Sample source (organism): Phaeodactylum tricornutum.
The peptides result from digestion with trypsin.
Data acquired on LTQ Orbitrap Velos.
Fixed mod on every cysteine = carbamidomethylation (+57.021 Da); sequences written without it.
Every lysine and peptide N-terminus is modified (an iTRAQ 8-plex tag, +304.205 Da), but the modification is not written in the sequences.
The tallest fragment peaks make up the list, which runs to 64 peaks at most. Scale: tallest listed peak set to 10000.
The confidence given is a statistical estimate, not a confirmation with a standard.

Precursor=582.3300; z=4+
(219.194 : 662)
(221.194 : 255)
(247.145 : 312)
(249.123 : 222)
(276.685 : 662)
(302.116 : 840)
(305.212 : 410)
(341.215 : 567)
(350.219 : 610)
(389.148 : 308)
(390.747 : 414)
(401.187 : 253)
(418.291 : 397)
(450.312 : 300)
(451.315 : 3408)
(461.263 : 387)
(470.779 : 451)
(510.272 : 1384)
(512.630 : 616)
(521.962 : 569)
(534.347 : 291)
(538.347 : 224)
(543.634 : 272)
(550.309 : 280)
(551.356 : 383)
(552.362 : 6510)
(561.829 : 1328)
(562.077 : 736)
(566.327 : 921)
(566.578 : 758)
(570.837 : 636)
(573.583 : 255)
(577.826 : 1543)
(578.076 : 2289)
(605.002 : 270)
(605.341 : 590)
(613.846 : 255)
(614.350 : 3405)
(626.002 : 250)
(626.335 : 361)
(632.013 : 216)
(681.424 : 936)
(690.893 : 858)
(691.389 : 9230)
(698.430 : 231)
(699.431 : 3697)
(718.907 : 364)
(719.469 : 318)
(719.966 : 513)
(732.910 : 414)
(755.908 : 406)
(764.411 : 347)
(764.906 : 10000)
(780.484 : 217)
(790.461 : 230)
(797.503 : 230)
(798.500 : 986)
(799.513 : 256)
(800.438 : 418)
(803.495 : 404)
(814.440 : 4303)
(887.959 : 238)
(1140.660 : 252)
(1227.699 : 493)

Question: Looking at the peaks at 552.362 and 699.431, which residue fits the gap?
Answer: Subtraction gives 147.069, which matches the residue mass of phenylalanine (F) (147.068).

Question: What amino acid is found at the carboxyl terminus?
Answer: The residue is lysine (K).

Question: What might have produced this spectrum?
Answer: GTIQVHSLSPGM(ox)VFTK
Probability: 0.99

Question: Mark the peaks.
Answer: y1+ +K = 451.315; y2+ +T = 552.362; y2++ = 276.685; y3+ +F = 699.431; y3++ = 350.219; y4+ +V = 798.500; y7++ +PGM(ox) = 550.309; b5+ = 803.495; b6++ +H = 470.779; b8+ +SL = 1140.660; b8++ = 570.837; b9+ +S = 1227.699; b9++ = 614.350; b11++ +PG = 691.389; b12++ +M(ox) = 764.906; b13++ +V = 814.440; y2-H2O+ = 534.347; y3-H2O+ = 681.424; y3-H2O++ = 341.215; y4-H2O+ = 780.484; y4-H2O++ = 390.747; b8-H2O++ = 561.829; b9-H2O++ = 605.341; b12-H2O++ = 755.908; p-CH4SO++++ = 566.327; p-H2O++++ = 577.826; p-NH3++++ = 578.076; int. VF = 247.145; int. FT = 249.123; int. PGM(ox) = 302.116; int. SPGM(ox) = 389.148; int. PGM(ox)V = 401.187; tag ion = 305.212; p-CH4SO++++ 13C = 566.578

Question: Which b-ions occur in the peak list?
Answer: b5, b6, b8, b9, b11, b12 and b13.

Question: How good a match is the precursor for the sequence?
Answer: The error is -2.9 ppm, given a calculated m/z of 582.3317.

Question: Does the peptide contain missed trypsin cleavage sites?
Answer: No site was missed.